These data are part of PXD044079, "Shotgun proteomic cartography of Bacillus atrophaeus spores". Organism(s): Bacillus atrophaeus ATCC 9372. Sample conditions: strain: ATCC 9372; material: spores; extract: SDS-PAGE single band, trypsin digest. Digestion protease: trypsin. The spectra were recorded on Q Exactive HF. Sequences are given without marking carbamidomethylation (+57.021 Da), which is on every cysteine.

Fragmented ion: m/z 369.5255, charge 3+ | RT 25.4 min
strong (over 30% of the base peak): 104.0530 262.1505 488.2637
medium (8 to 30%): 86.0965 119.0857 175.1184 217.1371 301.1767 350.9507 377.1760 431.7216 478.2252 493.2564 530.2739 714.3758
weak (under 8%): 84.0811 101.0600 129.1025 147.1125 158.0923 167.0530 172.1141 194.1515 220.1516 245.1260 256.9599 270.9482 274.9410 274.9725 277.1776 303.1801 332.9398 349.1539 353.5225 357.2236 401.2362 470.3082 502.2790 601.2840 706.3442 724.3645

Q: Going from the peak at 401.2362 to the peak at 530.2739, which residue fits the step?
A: Spacing 129.0377 -> glutamate (E), residue mass 129.0426.

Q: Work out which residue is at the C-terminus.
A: R (arginine).

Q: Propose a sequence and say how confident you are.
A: MIREVTDSR
How sure: confident, 99%

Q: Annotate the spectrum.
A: {"imm(L/I)": 86.10, "imm(M)": 104.05, "y(1)-NH3": 158.09, "y(1)": 175.12, "a(2)": 217.14, "y(2)-NH3": 245.13, "y(2)": 262.15, "y(3)": 377.18, "b(3)": 401.24, "y(7)++": 431.72, "y(4)": 478.23, "y(8)++": 488.26, "a(4)": 502.28, "b(4)": 530.27}

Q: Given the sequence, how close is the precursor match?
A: By calculation the m/z is 369.5256, which means an error of -0.3 ppm.